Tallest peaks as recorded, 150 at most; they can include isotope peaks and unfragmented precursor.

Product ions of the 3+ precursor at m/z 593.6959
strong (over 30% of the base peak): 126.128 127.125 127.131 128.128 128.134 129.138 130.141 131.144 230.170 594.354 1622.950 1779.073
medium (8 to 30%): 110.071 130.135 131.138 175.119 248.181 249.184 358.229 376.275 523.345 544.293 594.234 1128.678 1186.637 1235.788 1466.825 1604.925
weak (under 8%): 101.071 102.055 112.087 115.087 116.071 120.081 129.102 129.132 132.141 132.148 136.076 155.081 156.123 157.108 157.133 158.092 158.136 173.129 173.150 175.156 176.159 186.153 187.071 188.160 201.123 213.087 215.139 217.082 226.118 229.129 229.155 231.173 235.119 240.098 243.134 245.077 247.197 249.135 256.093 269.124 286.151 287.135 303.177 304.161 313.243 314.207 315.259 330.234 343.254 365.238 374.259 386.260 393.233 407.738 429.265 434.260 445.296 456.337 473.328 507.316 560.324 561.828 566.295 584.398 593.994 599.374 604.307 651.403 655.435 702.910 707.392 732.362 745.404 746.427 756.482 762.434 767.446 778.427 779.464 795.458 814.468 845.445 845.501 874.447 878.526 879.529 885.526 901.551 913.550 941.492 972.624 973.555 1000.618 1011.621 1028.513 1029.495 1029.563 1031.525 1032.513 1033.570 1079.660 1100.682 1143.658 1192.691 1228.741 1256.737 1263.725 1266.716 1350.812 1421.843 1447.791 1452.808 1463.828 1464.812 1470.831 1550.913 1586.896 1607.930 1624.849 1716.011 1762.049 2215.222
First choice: (+229.16)-QADK(+229.16)VQQFK(+229.16)
Match confidence: confident, 99%
Mods: a TMT 6/10/11-plex tag on the N-terminus, a TMT 6/10/11-plex tag on K4 and a TMT 6/10/11-plex tag on K9
Molecular formula: C72[13C]12H138N17[15N]3O21
Mass error: -0.0 ppm
Backbone bonds with an ion: 8 of 8
Species: Homo sapiens
Measured neutral mass: 1778.066 Da
Peak annotations:
101.071	imm(Q)
120.081	imm(F)
126.128	reporter ion
127.125	reporter ion
127.131	reporter ion
128.128	reporter ion
128.134	reporter ion
129.132	reporter ion
129.138	reporter ion
130.135	reporter ion
130.141	reporter ion
131.138	reporter ion
131.144	reporter ion
132.141	reporter ion M+1
132.148	reporter ion M+1
230.170	cleaved tag
231.173	cleaved tag M+1
330.234	a1
358.229	b1
376.275	y1
429.265	b2
523.345	y2
544.293	b3
651.403	y3
702.910	y8-17^2
762.434	y4-17
779.464	y4
878.526	y5
879.529	y5 M+1
901.551	b4
972.624	a5
1000.618	b5
1100.682	a6
1128.678	b6
1228.741	a7
1235.788	y6
1256.737	b7
1350.812	y7
1421.843	y8
1779.073	p

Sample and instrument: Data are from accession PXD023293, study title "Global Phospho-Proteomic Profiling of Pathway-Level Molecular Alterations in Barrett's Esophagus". Sample: Homo sapiens. Sample conditions: material: esophageal biopsy; multiplexed: Barrett's esophagus, paired adjacent normal and non-Barrett's control biopsies. The proteins had been digested by trypsin. Measured on Q Exactive HF-X. Fragments with a clear isotope pattern were recalculated as singly charged ions.